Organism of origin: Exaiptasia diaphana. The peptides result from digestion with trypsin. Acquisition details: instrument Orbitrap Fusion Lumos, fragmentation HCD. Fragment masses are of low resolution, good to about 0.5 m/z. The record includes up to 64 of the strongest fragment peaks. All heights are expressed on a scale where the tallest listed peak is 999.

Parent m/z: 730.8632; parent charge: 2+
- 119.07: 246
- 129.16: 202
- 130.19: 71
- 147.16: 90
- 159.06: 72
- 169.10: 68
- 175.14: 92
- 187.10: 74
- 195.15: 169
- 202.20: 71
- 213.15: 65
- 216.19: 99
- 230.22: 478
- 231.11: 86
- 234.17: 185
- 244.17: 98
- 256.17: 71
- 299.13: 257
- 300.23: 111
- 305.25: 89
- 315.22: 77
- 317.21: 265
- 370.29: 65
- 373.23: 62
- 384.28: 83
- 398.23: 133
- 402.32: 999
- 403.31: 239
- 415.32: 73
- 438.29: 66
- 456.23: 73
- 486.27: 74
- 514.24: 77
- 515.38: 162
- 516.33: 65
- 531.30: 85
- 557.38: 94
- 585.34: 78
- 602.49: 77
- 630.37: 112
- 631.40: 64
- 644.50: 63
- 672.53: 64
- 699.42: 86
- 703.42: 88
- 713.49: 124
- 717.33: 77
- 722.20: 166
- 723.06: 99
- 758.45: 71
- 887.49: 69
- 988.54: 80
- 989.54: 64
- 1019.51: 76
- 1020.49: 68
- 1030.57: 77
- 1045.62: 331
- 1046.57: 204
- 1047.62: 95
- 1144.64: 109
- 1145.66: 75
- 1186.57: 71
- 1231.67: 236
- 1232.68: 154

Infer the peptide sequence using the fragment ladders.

For precursor m/z 730.8632 and charge 2+: neutral mass 1459.712 Da.

y ladder (C-terminus first), start = water + proton (19.018):
y1 147.16: +128.14 = K/Q
y2 234.17: +87.01 = S
y3 305.25: +71.08 = A
y4 402.32: +97.07 = P
y5 515.38: +113.06 = L/I
y6 630.37: +114.99 = D
y7 758.45: +128.08 = K/Q
y8 887.49: +129.04 = E
y9 988.54: +101.05 = T
y10 1045.62: +57.08 = G
y11 1144.64: +99.02 = V
y12 1231.67: +87.03 = S
Last y ion to MH+: 229.05 = maybe D + N, or K/Q + T; order not shown

b series, N-terminal residue first, counted from a proton (1.007):
b2 230.22: +229.21 = maybe D + N, or K/Q + T; order not shown
b3 317.21: +86.99 = S
b 703.42: +386.21 = residues left unassigned

What the steps support is {229.21}SVGTE(K/Q)DLPAS(K/Q); they leave the rest open. L = Leu or Ile.

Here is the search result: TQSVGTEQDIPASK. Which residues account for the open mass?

TQ weighs 229.106, for the gap of 229.21.
Peptide mass: 1459.715 Da (calculated).

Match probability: 99%
Explained peaks: 129.16 (y1-H2O+), 147.16 (y1+), 202.20 (a2+), 213.15 (b2-NH3+), 216.19 (y2-H2O+), 230.22 (b2+), 234.17 (y2+), 299.13 (b3-H2O+), 305.25 (y3+), 317.21 (b3+), 384.28 (y4-H2O+), 398.23 (b4-H2O+), 402.32 (y4+), 403.31 (y4+ 13C), 456.23 (b5-NH3+), 515.38 (y5+), 516.33 (y5+ 13C), 557.38 (b6-NH3+), 630.37 (y6+), 703.42 (b7+), 722.20 (p-H2O++), 758.45 (y7+), 887.49 (y8+), 988.54 (y9+), 989.54 (y9+ 13C), 1045.62 (y10+), 1046.57 (y10+ 13C), 1144.64 (y11+), 1145.66 (y11+ 13C), 1231.67 (y12+), 1232.68 (y12+ 13C)